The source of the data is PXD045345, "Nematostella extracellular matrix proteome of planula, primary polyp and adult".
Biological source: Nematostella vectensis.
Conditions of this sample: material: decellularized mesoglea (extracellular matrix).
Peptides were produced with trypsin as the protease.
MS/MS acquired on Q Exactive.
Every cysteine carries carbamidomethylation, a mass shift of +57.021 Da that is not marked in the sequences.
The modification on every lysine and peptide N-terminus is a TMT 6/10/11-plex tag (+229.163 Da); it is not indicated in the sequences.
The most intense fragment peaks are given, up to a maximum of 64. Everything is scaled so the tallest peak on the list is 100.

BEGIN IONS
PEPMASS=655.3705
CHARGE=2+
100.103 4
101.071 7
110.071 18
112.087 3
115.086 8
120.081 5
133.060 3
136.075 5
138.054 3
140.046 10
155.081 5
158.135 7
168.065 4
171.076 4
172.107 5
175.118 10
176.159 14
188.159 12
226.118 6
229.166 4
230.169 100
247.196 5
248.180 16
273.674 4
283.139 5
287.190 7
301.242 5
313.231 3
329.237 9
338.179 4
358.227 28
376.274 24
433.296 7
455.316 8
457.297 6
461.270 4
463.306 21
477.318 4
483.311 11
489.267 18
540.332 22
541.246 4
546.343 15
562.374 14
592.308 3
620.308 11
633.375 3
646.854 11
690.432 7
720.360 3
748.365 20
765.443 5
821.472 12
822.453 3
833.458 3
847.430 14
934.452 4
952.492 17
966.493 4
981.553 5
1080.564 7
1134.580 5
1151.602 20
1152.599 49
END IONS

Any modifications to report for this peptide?
No, none.

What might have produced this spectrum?
#1 QMMQVSK	0.99

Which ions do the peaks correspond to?
y1 at 376.27 | y2 at 463.31 | y3 at 562.37 | y4 at 690.43 | y5 at 821.47 | b1 at 358.23 | b2 at 489.27 | b3 at 620.31 | b4 at 748.37 | b5 at 847.43 | a2 at 461.27 | a3 at 592.31 | parent-NH3++ at 646.85 | imm Q at 101.07 | cleaved tag at 230.17

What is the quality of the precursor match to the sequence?
The m/z calculates to 655.3723, so the error is -2.7 ppm.